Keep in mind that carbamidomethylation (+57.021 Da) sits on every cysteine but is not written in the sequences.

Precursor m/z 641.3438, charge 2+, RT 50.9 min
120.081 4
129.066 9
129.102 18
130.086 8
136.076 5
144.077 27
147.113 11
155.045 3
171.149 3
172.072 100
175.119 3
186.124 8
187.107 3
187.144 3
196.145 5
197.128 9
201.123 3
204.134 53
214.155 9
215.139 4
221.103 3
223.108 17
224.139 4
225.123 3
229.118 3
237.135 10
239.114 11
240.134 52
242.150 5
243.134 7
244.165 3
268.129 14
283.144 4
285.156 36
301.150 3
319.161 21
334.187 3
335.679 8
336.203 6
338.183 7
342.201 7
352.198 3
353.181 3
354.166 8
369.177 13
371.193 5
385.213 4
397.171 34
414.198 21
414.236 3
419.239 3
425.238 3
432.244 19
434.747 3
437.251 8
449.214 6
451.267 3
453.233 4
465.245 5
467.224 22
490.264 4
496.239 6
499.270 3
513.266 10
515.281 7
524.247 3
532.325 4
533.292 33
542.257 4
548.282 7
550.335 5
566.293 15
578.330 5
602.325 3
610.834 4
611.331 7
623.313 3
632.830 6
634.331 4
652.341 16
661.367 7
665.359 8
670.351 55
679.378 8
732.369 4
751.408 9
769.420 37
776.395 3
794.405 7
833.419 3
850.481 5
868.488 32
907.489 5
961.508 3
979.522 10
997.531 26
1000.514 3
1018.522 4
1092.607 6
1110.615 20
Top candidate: (+43.01)-QLEVVHTLDGK (high)
Mods: carbamylation on the N-terminus
Chemical formula: C55H92N16O19
Calculated monoisotopic mass: 1280.6725 Da
Precursor error: +0.5 ppm
Explained intensity: 74%
Backbone bonds with an ion: 10 of 10
Source protein: E3 UFM1-protein ligase 1 (UFL1, O94874)
Measured neutral mass: 1280.673 Da
Order not fixed by the main ion series: none
Ion assignments: 129.102 y(1)-18 | 130.086 y(1)-17 | 144.077 a(1) | 147.113 y(1) | 172.072 b(1) | 186.124 y(2)-18 | 187.107 y(2)-17 | 187.144 int(TL-28) | 197.128 int(TL-18) | 201.123 int(EV-28) | 204.134 y(2) | 215.139 int(TL) | 221.103 int(HT-18) | 225.123 int(LE-18) | 229.118 int(EV) | 237.135 int(VH) | 239.114 int(HT) | 243.134 int(LE) | 268.129 b(2)-17 | 285.156 b(2) | 301.150 y(3)-18 | 319.161 y(3) | 334.187 int(HTL-18) | 335.679 y(6)^2 | 336.203 int(VVH) | 338.183 int(VHT) | 342.201 int(LEV) | 352.198 int(HTL) | 385.213 y(7)^2 | 397.171 b(3)-17 | 414.198 b(3) | 414.236 y(4)-18 | 432.244 y(4) | 434.747 y(8)^2 | 437.251 int(VVHT) | 451.267 int(VHTL) | 465.245 int(EVVH) | 467.224 int(HTLD) | 490.264 y(9)-18^2 | 496.239 b(4)-17 | 499.270 y(9)^2 | 513.266 b(4) | 515.281 y(5)-18 | 533.292 y(5) | 632.830 precursor-17^2 | 652.341 y(6)-18 | 670.351 y(6) | 732.369 b(6)-17 | 751.408 y(7)-18 | 769.420 y(7) | 833.419 b(7)-17 | 850.481 y(8)-18 | 868.488 y(8) | 979.522 y(9)-18 | 997.531 y(9) | 1092.607 y(10)-18 | 1110.615 y(10)

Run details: Organism of origin: Homo sapiens. Proteins were digested with trypsin. Tandem mass spectra were obtained by HCD.